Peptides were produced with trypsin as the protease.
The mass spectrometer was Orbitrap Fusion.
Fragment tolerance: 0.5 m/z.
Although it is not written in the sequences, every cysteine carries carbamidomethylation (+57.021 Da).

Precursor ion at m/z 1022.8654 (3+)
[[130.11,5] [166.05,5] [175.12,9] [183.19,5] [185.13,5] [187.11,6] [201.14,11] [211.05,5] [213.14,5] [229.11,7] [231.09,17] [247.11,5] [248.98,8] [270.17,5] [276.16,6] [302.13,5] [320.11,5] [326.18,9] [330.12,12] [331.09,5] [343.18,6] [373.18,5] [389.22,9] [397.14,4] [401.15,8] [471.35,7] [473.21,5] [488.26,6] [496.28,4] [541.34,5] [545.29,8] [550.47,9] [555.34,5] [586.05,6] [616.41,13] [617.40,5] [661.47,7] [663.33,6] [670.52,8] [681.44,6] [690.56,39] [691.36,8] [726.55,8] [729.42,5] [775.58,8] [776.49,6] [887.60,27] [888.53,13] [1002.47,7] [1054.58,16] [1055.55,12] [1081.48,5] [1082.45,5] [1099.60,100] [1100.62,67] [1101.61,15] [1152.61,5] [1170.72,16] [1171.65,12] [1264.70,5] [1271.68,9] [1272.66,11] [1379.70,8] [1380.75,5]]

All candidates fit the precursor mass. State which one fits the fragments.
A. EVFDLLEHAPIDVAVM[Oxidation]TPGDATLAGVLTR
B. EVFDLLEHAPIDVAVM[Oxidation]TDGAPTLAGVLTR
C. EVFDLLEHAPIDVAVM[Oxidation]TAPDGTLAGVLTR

C.

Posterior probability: 99%
Labelled peaks: 175.12 -> y1, 201.14 -> a2, 211.05 -> b2-H2O, 229.11 -> b2, 276.16 -> y2, 389.22 -> y3, 471.35 -> y4-NH3, 473.21 -> b4-H2O, 488.26 -> y4, 545.29 -> y5, 550.47 -> y11++, 616.41 -> y6, 617.40 -> y6 13C, 690.56 -> b12++, 729.42 -> y7, 775.58 -> b14++, 887.60 -> y9, 888.53 -> y9 13C, 1002.47 -> y10, 1054.58 -> b9, 1055.55 -> b9 13C, 1099.60 -> y11, 1100.62 -> y11 13C, 1152.61 -> y12-H2O, 1170.72 -> y12, 1171.65 -> y12 13C, 1264.70 -> b11, 1271.68 -> y13, 1379.70 -> b12, 1380.75 -> b12 13C